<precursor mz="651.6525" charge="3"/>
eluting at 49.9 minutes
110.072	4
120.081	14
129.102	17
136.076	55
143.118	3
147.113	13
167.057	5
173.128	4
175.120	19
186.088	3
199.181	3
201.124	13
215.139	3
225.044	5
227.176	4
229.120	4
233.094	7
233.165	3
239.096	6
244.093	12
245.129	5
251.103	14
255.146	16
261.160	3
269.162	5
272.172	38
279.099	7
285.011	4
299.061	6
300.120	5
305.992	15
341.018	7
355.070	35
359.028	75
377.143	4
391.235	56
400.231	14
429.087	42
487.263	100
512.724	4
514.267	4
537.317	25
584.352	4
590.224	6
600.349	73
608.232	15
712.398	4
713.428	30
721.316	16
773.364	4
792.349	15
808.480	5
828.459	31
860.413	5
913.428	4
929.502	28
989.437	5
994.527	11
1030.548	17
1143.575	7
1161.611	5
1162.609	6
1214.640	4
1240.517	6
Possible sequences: {"YDGSGQIAMTTN[Deamidated]LLSQPR": "confident"}
Molecular formula: C82H133N23O30S | Theoretical neutral mass: 1951.9309 Da | Precursor error: +2.4 ppm | Matched intensity: 55% | Cleavages seen: 13 of 17 | Species: Homo sapiens | Order not fixed by the main ion series: Y1-D2, G3-Q6
Marked peaks: y1 = 175.120, y2 = 272.172, y3 = 400.231, y4 = 487.263, y5 = 600.349, y6 = 713.428, y7 = 828.459, y8 = 929.502, y9 = 1030.548, b2 = 279.099, b6 = 608.232, b7 = 721.316, b8 = 792.349, b12 = 1240.517, y2-NH3 = 255.146, y10-H2O = 1143.575, b6-H2O = 590.224, a2 = 251.103, internal LS-CO = 173.128, internal GQ = 186.088, internal LL-CO = 199.181, internal LS = 201.124, internal LL = 227.176, internal N[Deamidated]L = 229.120, internal MT = 233.094, immonium Y = 136.076

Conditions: Organism(s): Homo sapiens. The proteins were cleaved with trypsin. Precursor fragmentation: HCD.